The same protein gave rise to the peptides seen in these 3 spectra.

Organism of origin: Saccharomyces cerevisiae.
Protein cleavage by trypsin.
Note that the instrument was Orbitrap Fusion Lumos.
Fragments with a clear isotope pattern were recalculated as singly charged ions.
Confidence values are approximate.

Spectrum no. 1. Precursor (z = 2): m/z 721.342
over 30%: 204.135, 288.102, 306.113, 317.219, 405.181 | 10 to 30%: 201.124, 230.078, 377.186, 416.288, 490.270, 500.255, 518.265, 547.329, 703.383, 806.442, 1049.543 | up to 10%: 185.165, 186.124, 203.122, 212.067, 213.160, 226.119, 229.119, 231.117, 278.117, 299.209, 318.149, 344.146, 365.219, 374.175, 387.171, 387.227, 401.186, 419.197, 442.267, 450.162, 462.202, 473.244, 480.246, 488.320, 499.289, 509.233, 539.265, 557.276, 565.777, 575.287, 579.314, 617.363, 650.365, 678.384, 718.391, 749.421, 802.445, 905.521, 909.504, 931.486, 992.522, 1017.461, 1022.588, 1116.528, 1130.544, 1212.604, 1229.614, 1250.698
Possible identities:
#1 DNYGWGAVVDFAK 99%
Matched peaks:
m/z 365.219: y(3) +FAK
m/z 480.246: y(4) +D
m/z 579.314: y(5) +V
m/z 678.384: y(6) +V
m/z 749.421: y(7) +A
m/z 806.442: y(8) +G
m/z 992.522: y(9) +W
m/z 1049.543: y(10) +G
m/z 1212.604: y(11) +Y
m/z 230.078: b(2) +DN
m/z 450.162: b(4) +YG
m/z 201.124: y(2)-NH3
m/z 212.067: b(2)-H2O

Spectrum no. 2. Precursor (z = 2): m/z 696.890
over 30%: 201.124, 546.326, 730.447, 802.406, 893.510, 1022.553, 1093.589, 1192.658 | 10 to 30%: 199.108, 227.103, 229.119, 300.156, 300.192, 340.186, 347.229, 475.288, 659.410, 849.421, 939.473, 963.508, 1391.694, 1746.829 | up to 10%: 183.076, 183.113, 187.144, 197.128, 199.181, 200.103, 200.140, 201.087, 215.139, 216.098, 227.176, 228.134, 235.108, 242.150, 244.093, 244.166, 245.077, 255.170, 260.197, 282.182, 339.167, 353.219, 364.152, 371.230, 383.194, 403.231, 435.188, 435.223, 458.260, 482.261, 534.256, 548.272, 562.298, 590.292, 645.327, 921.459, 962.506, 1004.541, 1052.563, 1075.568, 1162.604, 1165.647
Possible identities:
#1 TVVAEYAIAQSLK 99%
Matched peaks:
m/z 260.197: y(2) +LK
m/z 347.229: y(3) +S
m/z 475.288: y(4) +Q
m/z 546.326: y(5) +A
m/z 659.410: y(6) +I
m/z 730.447: y(7) +A
m/z 893.510: y(8) +Y
m/z 1022.553: y(9) +E
m/z 1093.589: y(10) +A
m/z 1192.658: y(11) +V
m/z 201.124: b(2) +TV
m/z 300.192: b(3) +V
m/z 371.230: b(4) +A
m/z 458.260: y(4)-NH3
m/z 1004.541: y(9)-H2O
m/z 183.113: b(2)-H2O
m/z 282.182: b(3)-H2O
m/z 353.219: b(4)-H2O
m/z 482.261: b(5)-H2O
m/z 645.327: b(6)-H2O
m/z 183.076: internal AE-H2O
m/z 200.103: internal AQ
m/z 201.087: internal AE
m/z 216.098: internal QS
m/z 235.108: internal YA
m/z 300.156: internal VAE
m/z 364.152: internal AEY
m/z 435.188: internal AEYA

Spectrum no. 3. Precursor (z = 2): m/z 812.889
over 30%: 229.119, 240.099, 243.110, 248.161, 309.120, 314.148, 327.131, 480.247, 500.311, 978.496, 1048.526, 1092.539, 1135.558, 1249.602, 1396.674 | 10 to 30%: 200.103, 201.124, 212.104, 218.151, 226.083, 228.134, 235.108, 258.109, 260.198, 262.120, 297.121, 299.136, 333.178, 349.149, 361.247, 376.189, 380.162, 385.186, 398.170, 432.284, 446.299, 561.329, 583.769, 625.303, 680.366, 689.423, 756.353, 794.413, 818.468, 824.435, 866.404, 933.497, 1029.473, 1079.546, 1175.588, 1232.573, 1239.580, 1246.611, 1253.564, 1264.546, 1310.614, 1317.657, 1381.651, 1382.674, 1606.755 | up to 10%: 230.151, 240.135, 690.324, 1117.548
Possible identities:
#1 LDFNSDDEKEALTK 99%
Matched peaks:
m/z 248.161: y(2) +TK
m/z 361.247: y(3) +L
m/z 432.284: y(4) +A
m/z 561.329: y(5) +E
m/z 689.423: y(6) +K
m/z 818.468: y(7) +E
m/z 933.497: y(8) +D
m/z 1048.526: y(9) +D
m/z 1135.558: y(10) +S
m/z 1249.602: y(11) +N
m/z 625.303: y(11)^2+
m/z 1396.674: y(12) +F
m/z 756.353: y(13)^2+ +D
m/z 229.119: b(2) +LD
m/z 376.189: b(3) +F
m/z 1264.546: b(11)
m/z 230.151: y(2)-H2O
m/z 1117.548: y(10)-H2O
m/z 1232.573: y(11)-NH3
m/z 690.324: y(12)-NH3^2+
m/z 201.124: a(2)

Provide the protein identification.
ATP-dependent RNA helicase DOB1 (MTR4, P47047).

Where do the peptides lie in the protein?
TVVAEYAIAQSLK (178-190), LDFNSDDEKEALTK (429-442), DNYGWGAVVDFAK (688-700).

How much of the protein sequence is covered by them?
The sequence coverage is 40 of 1073 residues, equal to 4%.